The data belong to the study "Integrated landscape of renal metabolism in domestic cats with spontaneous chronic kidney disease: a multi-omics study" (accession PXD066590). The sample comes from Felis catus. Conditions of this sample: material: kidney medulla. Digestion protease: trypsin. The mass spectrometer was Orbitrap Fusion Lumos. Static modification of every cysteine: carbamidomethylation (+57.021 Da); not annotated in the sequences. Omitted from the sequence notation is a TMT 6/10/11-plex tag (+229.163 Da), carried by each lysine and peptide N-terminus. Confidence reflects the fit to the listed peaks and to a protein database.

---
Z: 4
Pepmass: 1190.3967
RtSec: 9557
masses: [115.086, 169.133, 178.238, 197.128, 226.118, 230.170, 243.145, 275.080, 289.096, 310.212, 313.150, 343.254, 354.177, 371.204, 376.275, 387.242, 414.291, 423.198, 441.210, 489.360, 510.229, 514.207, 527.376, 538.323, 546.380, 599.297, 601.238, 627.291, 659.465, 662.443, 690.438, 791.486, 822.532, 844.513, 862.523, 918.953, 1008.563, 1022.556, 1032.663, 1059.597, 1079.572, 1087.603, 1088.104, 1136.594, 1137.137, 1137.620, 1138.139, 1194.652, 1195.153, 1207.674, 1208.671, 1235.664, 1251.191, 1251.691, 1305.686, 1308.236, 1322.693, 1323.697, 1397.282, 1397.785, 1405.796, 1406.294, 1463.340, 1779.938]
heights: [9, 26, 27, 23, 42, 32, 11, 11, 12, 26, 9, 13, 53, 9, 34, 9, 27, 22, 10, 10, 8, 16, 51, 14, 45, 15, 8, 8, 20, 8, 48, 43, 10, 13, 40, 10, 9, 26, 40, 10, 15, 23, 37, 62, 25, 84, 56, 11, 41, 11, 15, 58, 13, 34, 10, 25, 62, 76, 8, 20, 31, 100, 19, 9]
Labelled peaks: y23++ M+1 = 1406.29 | b11 M+1 = 1323.70 | b11 = 1322.69 | b9 = 1136.59 | b10 = 1235.66 | PQQ internal = 354.18 | b3 = 527.38 | b4 = 690.44 | y3 = 546.38 | b5 = 791.49 | PQ internal = 226.12 | y7 = 1032.66 | b6 = 862.52 | y17++ M+1 = 1088.10 | y1 = 376.28 | y20++ M+1 = 1251.69 | cleaved tag = 230.17 | y23++ = 1405.80 | b2 = 414.29 | LPV internal = 310.21 | PV-CO internal = 169.13 | b7 = 1022.56 | y18++ = 1137.14 | y17++ = 1087.60 | PV internal = 197.13 | y23-NH3++ M+1 = 1397.79 | y4 = 659.47 | PQQC internal = 514.21 | a10 M+1 = 1208.67 | b8 = 1079.57 | PVLLD internal = 538.32 | b6-H2O = 844.51 | y20++ = 1251.19 | b1 = 343.25 | QC internal = 289.10 | CGG internal = 275.08 | y19++ = 1194.65 | a10 = 1207.67 | y5 = 822.53 | SPQQ internal = 441.21 | y2 = 489.36 | y15++ = 1008.56 | SPQ internal = 313.15 | a4 = 662.44 | PQQCL internal = 627.29 | y23-NH3++ = 1397.28
Top hit: LALYTACGGVSPQQCLPVLLDVGTNNEELLRDPLYIGLK
How sure: 0.99
PTMs: only the fixed ones
Precursor mass error: +0.7 ppm
Intensity explained: 78%
Bond coverage: 23 of 38
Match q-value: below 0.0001
Protein: Malic enzyme (ME3, A0ABI7YKI8)
Residues: 307-345
Order taken from the database: P12-L16, P17-L19, G23-T24, N25-D32, P33-L34